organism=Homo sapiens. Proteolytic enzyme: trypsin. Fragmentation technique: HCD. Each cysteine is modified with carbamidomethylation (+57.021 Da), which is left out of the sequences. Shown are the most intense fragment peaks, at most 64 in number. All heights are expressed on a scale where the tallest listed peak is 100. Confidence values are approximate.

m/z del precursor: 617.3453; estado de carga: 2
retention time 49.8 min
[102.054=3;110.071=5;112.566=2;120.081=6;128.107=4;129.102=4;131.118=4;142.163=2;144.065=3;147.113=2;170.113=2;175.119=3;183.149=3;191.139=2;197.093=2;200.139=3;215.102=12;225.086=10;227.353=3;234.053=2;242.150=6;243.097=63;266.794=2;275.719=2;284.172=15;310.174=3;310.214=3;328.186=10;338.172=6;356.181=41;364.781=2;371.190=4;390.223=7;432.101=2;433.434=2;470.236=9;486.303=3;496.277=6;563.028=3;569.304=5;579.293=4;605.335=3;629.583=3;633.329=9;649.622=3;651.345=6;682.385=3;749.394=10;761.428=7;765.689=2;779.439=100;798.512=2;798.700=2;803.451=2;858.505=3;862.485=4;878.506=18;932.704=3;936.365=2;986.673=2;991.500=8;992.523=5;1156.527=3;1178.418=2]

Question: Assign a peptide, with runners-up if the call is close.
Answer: [+42.0106]-EALVPLVADHK
Reliability: 0.99

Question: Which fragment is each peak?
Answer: y1+ = 147.113, y2+ = 284.172, y4+ = 470.236, y5+ = 569.304, y6+ = 682.385, y7+ = 779.439, y7++ = 390.223, y8+ = 878.506, b2+ = 243.097, b3+ = 356.181, y1-H2O+ = 129.102, y7-H2O+ = 761.428, b2-H2O+ = 225.086, b3-H2O+ = 338.172, a1+ = 144.065, a2+ = 215.102, a3+ = 328.186, internal LVP = 310.214, internal PLVAD = 496.277, imm. E = 102.054, imm. H = 110.071

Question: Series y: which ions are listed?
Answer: y1, y2, y4, y5, y6, y7 and y8.

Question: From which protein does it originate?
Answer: Hepatocyte growth factor activator serine protease (HGFAC, Q04756), residues 556 to 566.

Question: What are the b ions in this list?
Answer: b2 and b3.